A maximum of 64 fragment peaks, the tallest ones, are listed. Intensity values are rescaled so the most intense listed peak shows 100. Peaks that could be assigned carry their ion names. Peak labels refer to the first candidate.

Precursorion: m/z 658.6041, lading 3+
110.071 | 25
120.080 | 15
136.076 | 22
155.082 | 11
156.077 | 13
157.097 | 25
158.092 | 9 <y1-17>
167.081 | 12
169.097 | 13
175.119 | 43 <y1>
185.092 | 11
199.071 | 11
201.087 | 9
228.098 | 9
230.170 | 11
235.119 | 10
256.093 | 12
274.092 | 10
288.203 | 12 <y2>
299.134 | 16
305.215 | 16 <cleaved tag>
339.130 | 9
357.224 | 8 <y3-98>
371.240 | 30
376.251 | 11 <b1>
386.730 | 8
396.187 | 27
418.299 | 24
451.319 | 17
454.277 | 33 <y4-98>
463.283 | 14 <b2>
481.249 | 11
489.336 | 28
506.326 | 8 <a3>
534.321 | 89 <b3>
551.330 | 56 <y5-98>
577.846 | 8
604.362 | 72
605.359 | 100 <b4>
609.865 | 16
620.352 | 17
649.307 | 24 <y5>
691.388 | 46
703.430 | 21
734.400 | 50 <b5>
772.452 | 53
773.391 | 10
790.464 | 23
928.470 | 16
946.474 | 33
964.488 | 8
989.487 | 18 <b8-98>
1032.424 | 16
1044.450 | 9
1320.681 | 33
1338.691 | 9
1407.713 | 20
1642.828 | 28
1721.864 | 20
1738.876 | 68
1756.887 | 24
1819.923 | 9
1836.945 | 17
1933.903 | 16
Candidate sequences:
1. [TMTpro]-ASAAEGS[Phospho]EAS[Phospho]PPS[Phospho]LR: 95%
Monoisotopic mass: 1972.7906 Da
Matched intensity: 33%
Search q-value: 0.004
From protein: Kelch repeat and BTB domain containing 11 (Kbtbd11, D4A5J1)
Organism: Rattus norvegicus
Neutral mass: 1972.790 Da

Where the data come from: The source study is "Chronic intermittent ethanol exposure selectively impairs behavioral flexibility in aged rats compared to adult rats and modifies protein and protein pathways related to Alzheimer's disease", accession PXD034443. Derived from Rattus norvegicus. Conditions of this sample: material: hippocampus; time: young adult (8 weeks old at start); extract: phosphopeptide enrichment; tmt mix: ethanol gavage and water gavage rats; fraction: 3. Protease: trypsin. Acquisition was done on Q Exactive HF.